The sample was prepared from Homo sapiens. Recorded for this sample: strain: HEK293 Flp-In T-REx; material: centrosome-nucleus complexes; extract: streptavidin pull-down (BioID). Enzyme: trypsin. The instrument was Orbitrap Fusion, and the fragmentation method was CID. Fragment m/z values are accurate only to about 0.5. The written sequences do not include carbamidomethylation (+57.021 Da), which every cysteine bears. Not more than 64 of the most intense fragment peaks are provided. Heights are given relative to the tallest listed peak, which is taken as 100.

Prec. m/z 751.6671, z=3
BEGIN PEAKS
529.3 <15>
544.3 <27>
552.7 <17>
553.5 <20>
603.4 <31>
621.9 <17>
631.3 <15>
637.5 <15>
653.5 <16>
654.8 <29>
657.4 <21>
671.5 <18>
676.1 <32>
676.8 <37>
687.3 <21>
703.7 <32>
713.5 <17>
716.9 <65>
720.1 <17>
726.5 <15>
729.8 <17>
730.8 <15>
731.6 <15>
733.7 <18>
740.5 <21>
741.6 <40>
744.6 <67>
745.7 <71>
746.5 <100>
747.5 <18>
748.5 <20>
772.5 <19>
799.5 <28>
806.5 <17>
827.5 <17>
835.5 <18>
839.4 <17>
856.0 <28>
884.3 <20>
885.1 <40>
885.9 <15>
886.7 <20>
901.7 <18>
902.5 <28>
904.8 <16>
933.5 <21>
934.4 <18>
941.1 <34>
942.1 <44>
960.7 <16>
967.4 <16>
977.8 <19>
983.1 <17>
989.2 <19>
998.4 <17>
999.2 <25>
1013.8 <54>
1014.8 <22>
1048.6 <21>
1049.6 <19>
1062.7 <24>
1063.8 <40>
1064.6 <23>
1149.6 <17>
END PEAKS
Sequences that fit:
  KEDCFDGDHTFEDIGLAAGR - 0.99
Modifications: only the fixed ones
Molecular formula: C95H141N27O35S
Error: -0.4 ppm
Share of listed intensity explained: 23%
From protein: HMG domain-containing protein 4 (HMGXB4, Q9UGU5)
Position in protein: 9-28
Order not shown by the fragments: K1-E2, C4-D6, G7-D8, G15-R20
Matched peaks:
BEGIN PEAKS
529.3 <15> <unknown>
544.3 <27> <y(6)>
552.7 <17> <b(9)^2>
553.5 <20> <unknown>
603.4 <31> <b(10)^2>
621.9 <17> <unknown>
631.3 <15> <unknown>
637.5 <15> <unknown>
653.5 <16> <unknown>
654.8 <29> <unknown>
657.4 <21> <y(7)>
671.5 <18> <unknown>
676.1 <32> <unknown>
676.8 <37> <b(11)^2>
687.3 <21> <unknown>
703.7 <32> <unknown>
713.5 <17> <unknown>
716.9 <65> <unknown>
720.1 <17> <unknown>
726.5 <15> <unknown>
729.8 <17> <y(14)^2>
730.8 <15> <unknown>
731.6 <15> <unknown>
733.7 <18> <unknown>
740.5 <21> <unknown>
741.6 <40> <b(12)^2>
744.6 <67> <unknown>
745.7 <71> <prec-H2O^3>
746.5 <100> <unknown>
747.5 <18> <unknown>
748.5 <20> <unknown>
772.5 <19> <y(8)>
799.5 <28> <unknown>
806.5 <17> <unknown>
827.5 <17> <unknown>
835.5 <18> <unknown>
839.4 <17> <unknown>
856.0 <28> <unknown>
884.3 <20> <unknown>
885.1 <40> <unknown>
885.9 <15> <unknown>
886.7 <20> <unknown>
901.7 <18> <unknown>
902.5 <28> <unknown>
904.8 <16> <unknown>
933.5 <21> <unknown>
934.4 <18> <unknown>
941.1 <34> <y(17)^2>
942.1 <44> <unknown>
960.7 <16> <unknown>
967.4 <16> <b(8)>
977.8 <19> <unknown>
983.1 <17> <unknown>
989.2 <19> <unknown>
998.4 <17> <y(18)^2>
999.2 <25> <unknown>
1013.8 <54> <unknown>
1014.8 <22> <unknown>
1048.6 <21> <y(10)>
1049.6 <19> <unknown>
1062.7 <24> <unknown>
1063.8 <40> <unknown>
1064.6 <23> <unknown>
1149.6 <17> <y(11)>
END PEAKS